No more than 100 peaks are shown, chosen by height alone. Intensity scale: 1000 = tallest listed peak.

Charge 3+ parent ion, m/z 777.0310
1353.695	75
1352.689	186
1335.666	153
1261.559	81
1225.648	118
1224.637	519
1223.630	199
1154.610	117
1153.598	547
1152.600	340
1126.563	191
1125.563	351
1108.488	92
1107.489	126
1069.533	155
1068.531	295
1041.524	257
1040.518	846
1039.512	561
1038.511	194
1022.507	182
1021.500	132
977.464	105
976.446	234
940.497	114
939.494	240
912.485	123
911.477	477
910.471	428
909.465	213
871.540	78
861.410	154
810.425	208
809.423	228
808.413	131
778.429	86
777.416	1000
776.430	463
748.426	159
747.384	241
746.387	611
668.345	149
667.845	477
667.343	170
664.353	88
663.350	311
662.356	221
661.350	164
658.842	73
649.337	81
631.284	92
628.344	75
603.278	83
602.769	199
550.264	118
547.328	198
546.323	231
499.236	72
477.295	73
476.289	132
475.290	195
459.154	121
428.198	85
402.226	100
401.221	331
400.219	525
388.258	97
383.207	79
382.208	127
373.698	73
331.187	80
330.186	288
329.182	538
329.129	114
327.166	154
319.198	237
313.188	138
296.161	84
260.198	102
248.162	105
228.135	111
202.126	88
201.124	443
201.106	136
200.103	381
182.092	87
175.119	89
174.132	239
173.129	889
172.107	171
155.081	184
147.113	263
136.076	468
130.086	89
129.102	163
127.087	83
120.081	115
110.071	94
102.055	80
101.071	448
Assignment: YRTELLYEGPMDDPC[Propionamide]AVGTK
Confidence: 30%
Measured neutral mass: 2328.071 Da
Peak assignments:
102.055  Imm-E
129.102  y1-H2O
130.086  y1-NH3
136.076  Imm-Y
147.113  y1
228.135  internal-AVG
248.162  y2
329.182  internal-AVGT
373.698  y7 2+
459.154  internal-PMDD
475.290  y5
476.289  y5 iso1
477.295  y5 iso2
499.236  internal-PC[Propionamide]AVG
550.264  b4
602.769  y11 2+
631.284  y12 2+
649.337  y6
663.350  b5
664.353  b5 iso1
746.387  y7
747.384  y7 iso1
861.410  y8
939.494  b7
940.497  b7 iso1
976.446  y9
1068.531  b8
1069.533  b8 iso1
1107.489  y10
1108.488  y10 iso1
1125.563  b9
1126.563  b9 iso1
1261.559  y12
1335.666  b11-H2O

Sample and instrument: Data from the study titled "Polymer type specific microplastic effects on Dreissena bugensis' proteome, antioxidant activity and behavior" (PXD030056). The material is from Dreissena rostriformis bugensis. Sample conditions: material: digestive gland. The digesting enzyme was trypsin. The instrument used was Q Exactive HF-X.